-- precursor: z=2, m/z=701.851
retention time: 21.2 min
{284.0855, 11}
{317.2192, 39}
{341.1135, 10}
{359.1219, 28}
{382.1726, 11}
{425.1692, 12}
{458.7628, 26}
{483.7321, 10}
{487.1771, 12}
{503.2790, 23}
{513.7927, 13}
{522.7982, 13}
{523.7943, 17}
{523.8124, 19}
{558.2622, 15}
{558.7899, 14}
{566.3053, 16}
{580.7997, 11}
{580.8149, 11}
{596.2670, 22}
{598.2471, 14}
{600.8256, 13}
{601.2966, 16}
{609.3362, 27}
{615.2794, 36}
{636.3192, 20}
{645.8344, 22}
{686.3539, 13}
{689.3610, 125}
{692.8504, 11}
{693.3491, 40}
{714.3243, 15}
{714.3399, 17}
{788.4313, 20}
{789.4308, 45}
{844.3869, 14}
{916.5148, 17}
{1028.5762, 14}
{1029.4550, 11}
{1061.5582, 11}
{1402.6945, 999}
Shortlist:
#1 GGEDQKVWGEGIK: firm
Theoretical neutral mass: 1401.6888 Da; Matched intensity: 80%; Bonds covered: 6 of 12; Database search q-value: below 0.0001; From protein: Iron compound ABC transporter, periplasmic iron compound-binding protein, hypothetical (BruAb2_0530, Q578I6); Measured neutral mass: 1401.687 Da
Peak identities: y3 = 317.2192 | b4-18 = 341.1135 | b4 = 359.1219 | y8(2+) = 458.7628 | b5 = 487.1771 | y5 = 503.2790 | y9-18(2+) = 513.7927 | y9(2+) = 522.7982 | b6-17 = 598.2471 | b6 = 615.2794 | y11-17(2+) = 636.3192 | y6 = 689.3610 | precursor-18(2+) = 692.8504 | precursor-17(2+) = 693.3491 | b7 = 714.3399 | y7 = 788.4313 | y8 = 916.5148 | precursor = 1402.6945

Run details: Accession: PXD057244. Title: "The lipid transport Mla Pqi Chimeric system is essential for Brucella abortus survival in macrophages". The biological material was derived from Brucella abortus. Conditions of this sample: material: cell lysate; extract: Strep-tag affinity pull-down of MpcA (MagStrep XT beads). Peptides were produced with trypsin as the protease. Measured on timsTOF Pro.